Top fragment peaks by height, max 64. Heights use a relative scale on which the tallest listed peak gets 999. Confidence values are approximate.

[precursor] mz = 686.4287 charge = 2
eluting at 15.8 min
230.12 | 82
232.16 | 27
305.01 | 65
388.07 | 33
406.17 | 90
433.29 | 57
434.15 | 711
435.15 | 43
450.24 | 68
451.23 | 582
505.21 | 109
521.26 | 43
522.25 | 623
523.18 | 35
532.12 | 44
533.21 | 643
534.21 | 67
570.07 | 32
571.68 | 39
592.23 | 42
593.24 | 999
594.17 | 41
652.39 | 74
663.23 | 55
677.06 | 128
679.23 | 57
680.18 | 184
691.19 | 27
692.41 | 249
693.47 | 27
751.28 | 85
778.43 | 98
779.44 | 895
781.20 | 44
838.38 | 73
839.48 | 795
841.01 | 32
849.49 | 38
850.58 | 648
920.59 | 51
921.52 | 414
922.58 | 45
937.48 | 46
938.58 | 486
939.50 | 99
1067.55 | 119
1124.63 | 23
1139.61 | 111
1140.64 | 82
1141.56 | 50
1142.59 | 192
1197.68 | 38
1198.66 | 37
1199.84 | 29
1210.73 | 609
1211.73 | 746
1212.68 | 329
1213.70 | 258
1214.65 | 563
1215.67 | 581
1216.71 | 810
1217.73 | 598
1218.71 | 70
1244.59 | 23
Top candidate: [iTRAQ8plex]-EVFVAAK[iTRAQ8plex]
Assignment confidence: 0.99
Next best: none
Mass error: +3.3 ppm | Share of listed intensity explained: 55% | Cleavages seen: 6 of 6 | Neutral mass: 1370.843 Da | Order not shown by the fragments: none
Annotation: 406.17 (a1) | 433.29 (y1-18) | 434.15 (b1) | 435.15 (b1 iso1) | 451.23 (y1) | 505.21 (a2 or y2-17) | 522.25 (y2) | 523.18 (y2 iso1) | 533.21 (b2) | 534.21 (b2 iso1) | 593.24 (y3) | 594.17 (y3 iso1) | 652.39 (a3) | 680.18 (b3) | 692.41 (y4) | 693.47 (y4 iso1) | 779.44 (b4) | 839.48 (y5) | 850.58 (b5) | 920.59 (y6-18) | 921.52 (b6) | 922.58 (b6 iso1) | 938.58 (y6) | 939.50 (y6 iso1)

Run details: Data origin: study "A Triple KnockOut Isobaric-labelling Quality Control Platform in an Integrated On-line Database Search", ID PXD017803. The sample was taken from Saccharomyces cerevisiae. Proteins were cut into peptides with trypsin. The data were collected using CID fragmentation. Fragment m/z values are accurate only to about 0.5.